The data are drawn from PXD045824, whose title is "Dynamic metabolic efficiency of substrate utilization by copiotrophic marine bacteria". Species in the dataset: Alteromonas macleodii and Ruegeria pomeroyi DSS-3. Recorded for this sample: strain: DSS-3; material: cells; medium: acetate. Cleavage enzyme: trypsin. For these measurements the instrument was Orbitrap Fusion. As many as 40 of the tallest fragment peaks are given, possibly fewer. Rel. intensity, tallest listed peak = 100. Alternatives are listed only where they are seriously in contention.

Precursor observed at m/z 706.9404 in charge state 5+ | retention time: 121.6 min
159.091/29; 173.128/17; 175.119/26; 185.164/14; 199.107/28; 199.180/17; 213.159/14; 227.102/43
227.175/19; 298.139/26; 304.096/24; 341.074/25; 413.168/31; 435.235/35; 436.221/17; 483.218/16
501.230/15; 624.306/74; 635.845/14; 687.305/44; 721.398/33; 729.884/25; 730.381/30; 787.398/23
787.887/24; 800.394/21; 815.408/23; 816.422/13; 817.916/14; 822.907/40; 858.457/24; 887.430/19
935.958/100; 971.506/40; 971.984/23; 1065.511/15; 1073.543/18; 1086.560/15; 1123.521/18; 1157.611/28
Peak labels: 175.12 y1, 435.24 y3, 721.40 y6, 858.46 y7, 1086.56 y9, 1157.61 y10, 635.85 y11++, 729.88 y13++, 787.40 y14++, 822.91 y15++, 887.43 y16++, 935.96 y17++, 624.31 y17+++, 1065.51 y20++, 687.31 b7, 800.39 b8, 199.11 PE-CO internal, 227.10 PE internal, 298.14 APE internal, 304.10 DGM internal, 413.17 PEAD internal, 159.09 imm. W, 730.38 y13++ iso1
Rank 1: WSAAEAALASGASIDGMAPEADGMIADLHGTKPYR
ID confidence: 90%
Elemental formula: C152H236N42O51S2
Error: +1.4 ppm
Share of listed intensity explained: 70%
Cleavages seen: 15 of 34
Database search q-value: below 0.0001
Source protein: Carbon monoxide dehydrogenase, medium subunit, putative (SPO1520, Q5LT94)
Location: 210-244
Residues whose order the peaks leave open: W1-A7, A9-D15, G16-A18, G23-M24, D27-L28, G30-K32, P33-Y34